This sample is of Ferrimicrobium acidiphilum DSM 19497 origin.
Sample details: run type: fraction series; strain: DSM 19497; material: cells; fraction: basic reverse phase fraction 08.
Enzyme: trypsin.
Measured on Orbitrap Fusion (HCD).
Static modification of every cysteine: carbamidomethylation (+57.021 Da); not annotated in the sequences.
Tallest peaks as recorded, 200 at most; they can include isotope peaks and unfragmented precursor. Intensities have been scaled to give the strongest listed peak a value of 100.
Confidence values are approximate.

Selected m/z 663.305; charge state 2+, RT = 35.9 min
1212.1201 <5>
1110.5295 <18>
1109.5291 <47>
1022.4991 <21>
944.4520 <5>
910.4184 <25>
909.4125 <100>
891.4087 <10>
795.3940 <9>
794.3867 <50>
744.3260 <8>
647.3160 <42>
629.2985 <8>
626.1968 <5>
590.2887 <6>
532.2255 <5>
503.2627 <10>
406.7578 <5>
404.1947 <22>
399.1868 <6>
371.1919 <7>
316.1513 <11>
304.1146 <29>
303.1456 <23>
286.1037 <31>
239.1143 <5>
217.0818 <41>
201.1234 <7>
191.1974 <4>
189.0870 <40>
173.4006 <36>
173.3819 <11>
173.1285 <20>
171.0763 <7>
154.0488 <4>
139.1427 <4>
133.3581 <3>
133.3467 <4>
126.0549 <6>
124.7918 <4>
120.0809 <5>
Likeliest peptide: SESIDFGSVTHF
Probability: 99%
Mods: none
Matched intensity: 82%
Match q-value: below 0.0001
Taxon: Ferrimicrobium acidiphilum
Cleavage: one end was not made by the enzyme
Peak labels:
120.0809 imm F
173.1285 SI-28 internal
189.0870 a2
201.1234 SI internal
217.0818 b2
239.1143 TH internal
286.1037 b3-18
303.1456 y2
304.1146 b3
316.1513 SID internal
399.1868 b4-18
404.1947 y3
503.2627 y4
532.2255 b5
590.2887 y5
647.3160 y6
794.3867 y7
795.3940 y7 M+1
891.4087 y8-18
909.4125 y8
910.4184 y8 M+1
1022.4991 y9
1109.5291 y10
1110.5295 y10 M+1